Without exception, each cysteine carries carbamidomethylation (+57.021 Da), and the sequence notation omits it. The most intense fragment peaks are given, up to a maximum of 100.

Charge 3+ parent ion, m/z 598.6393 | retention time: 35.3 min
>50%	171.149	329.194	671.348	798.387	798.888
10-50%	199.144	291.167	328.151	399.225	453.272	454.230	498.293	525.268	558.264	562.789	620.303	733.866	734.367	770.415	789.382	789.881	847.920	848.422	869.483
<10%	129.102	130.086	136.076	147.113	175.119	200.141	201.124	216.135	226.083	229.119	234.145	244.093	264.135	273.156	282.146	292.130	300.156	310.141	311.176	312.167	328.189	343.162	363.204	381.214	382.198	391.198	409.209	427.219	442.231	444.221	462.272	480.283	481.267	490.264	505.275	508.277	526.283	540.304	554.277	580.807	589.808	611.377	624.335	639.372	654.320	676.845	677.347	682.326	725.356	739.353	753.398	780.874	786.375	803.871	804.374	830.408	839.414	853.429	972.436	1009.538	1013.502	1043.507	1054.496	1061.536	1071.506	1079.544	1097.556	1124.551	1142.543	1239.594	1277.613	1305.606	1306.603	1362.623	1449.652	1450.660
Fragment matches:
  147.113 y1
  234.145 y2
  291.167 y3
  454.230 y4
  525.268 y5
  624.335 y6
  1009.538 y9
  505.275 y9^2+
  562.789 y10^2+
  1239.594 y11
  620.303 y11^2+
  676.845 y12^2+
  733.866 y13^2+
  798.387 y14^2+
  847.920 y15^2+
  199.144 b2
  328.189 b3
  442.231 b4
  129.102 y1-H2O
  130.086 y1-NH3
  216.135 y2-H2O
  273.156 y3-H2O
  554.277 y10-NH3^2+
  725.356 y13-NH3^2+
  789.382 y14-H2O^2+
  789.881 y14-NH3^2+
  839.414 y15-NH3^2+
  171.149 a2
  292.130 internal AYG
  343.162 internal VEN
  391.198 internal VAYG
  136.076 Y immonium
  677.347 y12^2+ M+1
  734.367 y13^2+ M+1
  798.888 y14^2+ M+1
  848.422 y15^2+ M+1
Likeliest peptide: VVENIDDRTQVAYGSK [99%]
Modified residues: none | Formula: C76H124N22O28 | Theoretical neutral mass: 1792.8955 Da | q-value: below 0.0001 | Protein match: Sedoheptulose-1,7-bisphosphatase, chloroplastic (KIW84_053711, A0A9D4WVP7) | Observed mass: 1792.896 Da | Residues the ladder does not order: R8-Q10

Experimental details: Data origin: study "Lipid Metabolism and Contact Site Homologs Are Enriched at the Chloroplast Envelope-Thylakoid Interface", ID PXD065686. Source species: Lathyrus oleraceus. Recorded for this sample: material: chloroplast membrane fraction; extract: sucrose gradient membrane fraction, in-gel tryptic digest. Digestion protease: trypsin. Note that the instrument was Orbitrap Eclipse.